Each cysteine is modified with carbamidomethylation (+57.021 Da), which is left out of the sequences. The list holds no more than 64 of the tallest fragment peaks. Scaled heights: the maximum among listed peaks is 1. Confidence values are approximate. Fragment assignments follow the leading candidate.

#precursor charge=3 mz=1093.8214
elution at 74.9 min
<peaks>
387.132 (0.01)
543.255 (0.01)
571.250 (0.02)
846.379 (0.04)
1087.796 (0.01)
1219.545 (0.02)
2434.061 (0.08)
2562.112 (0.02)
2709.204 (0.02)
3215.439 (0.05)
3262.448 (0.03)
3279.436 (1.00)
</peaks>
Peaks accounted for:
2434.061,y21
2562.112,y22
2709.204,y23
387.132,b3
571.250,b5
846.379,b7
543.255,a5
1087.796,p-H2O+++
3279.436,p
Proposed peptide: CPEALFQPSFLGM(+15.99)ESCGIHETTYNSIM(+15.99)K
ID confidence: 60%
Lower-ranked matches: none
Measured neutral mass: 3278.442 Da

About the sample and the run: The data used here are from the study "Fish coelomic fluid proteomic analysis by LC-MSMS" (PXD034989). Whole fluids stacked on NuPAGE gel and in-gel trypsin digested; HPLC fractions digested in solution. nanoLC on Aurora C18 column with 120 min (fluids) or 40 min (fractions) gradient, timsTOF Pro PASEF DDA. Proteins were proteolysed with trypsin. These spectra were measured on timsTOF Pro.